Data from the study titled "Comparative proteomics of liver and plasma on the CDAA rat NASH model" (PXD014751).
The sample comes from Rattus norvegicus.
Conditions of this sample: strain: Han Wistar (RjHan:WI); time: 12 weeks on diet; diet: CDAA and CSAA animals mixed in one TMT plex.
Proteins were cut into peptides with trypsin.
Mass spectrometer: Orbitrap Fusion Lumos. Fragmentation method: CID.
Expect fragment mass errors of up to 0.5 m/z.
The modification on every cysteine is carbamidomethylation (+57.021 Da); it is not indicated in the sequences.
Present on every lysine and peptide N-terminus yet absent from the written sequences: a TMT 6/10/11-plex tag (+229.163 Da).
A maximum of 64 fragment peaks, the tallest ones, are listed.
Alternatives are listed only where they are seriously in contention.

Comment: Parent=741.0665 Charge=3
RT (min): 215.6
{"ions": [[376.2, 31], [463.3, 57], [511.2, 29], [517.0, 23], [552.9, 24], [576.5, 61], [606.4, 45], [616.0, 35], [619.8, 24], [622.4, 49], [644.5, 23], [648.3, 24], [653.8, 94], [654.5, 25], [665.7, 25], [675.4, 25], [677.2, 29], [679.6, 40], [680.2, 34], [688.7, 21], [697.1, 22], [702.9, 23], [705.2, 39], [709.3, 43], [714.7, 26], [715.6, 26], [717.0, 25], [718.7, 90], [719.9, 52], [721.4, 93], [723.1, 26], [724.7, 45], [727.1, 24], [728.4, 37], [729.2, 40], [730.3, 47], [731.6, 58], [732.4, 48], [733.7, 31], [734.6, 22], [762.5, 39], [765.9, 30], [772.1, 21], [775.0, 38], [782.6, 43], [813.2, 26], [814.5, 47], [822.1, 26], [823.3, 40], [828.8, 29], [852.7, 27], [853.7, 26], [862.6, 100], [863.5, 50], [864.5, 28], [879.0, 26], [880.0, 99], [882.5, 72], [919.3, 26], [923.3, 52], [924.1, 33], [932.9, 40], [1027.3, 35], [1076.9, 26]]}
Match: IDESHITDAFTWLSK, probability 99%
PTMs: only the fixed ones
Molecular formula: C96[13C]8H159N21[15N]2O30
Calculated monoisotopic mass: 2220.1832 Da
Explained intensity: 23%
Annotation:
- 880.0: b13 2+
- 882.5: y13 2+
- 576.5: y3
- 463.3: y2
- 923.3: b14 2+
- 730.3: b11 2+
- 606.4: b9 2+
- 823.3: b12 2+
- 762.5: y4
- 680.2: b10 2+
- 376.2: y1